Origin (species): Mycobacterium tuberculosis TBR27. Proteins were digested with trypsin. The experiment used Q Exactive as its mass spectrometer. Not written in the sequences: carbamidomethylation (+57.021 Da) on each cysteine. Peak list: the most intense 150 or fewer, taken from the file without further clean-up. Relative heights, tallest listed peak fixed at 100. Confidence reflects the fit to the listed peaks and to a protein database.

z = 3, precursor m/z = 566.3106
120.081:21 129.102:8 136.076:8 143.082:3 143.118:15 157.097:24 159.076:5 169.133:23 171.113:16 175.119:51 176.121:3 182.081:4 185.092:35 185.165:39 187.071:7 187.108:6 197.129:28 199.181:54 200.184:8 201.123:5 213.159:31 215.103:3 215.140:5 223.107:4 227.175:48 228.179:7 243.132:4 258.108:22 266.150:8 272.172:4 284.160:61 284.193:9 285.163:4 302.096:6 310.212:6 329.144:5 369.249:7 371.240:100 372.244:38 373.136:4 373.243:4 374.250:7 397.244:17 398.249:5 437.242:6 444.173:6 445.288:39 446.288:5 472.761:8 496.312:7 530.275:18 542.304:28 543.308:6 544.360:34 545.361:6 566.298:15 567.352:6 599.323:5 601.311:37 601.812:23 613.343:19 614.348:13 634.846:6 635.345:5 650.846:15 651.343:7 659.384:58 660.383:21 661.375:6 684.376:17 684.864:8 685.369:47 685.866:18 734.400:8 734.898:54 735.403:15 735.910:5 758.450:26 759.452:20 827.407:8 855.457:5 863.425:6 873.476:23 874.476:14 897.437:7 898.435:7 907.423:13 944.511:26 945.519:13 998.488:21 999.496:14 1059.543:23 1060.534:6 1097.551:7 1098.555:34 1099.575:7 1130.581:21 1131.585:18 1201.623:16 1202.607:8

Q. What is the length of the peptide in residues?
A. A total of 17 residues.

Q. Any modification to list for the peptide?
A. No, there is none to report.

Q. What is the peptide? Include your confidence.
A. SPVIVAADADVDVAAKR
Probability correct: 0.99

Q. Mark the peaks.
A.
143.08 AA internal
143.12 VA-CO internal
157.10 a2
159.08 AD-CO internal
169.13 PV-CO internal
171.11 VA internal
175.12 y1
176.12 y1+i
185.09 b2
185.17 VI-CO internal
187.07 AD internal
187.11 DV-CO internal
197.13 PV internal
213.16 VI internal
215.10 DV internal
258.11 AAD internal
266.15 b3-H2O
284.16 b3
284.19 IVA internal
285.16 b3+i
302.10 DAD internal
310.21 PVI internal
329.14 AADA internal
369.25 a4
373.14 ADAD internal
374.25 y3
397.24 b4
398.25 b4+i
437.24 y8^2
445.29 y4
446.29 y4+i
472.76 y9^2
496.31 b5
530.28 y10^2
544.36 y5
545.36 y5+i
601.31 y12^2
601.81 y12^2+i
650.85 y13^2
651.34 y13^2+i
659.38 y6
660.38 y6+i
661.38 y6+2i
758.45 y7
759.45 y7+i
873.48 y8
874.48 y8+i
944.51 y9
945.52 y9+i
1059.54 y10
1060.53 y10+i
1130.58 y11
1131.59 y11+i
1201.62 y12
1202.61 y12+i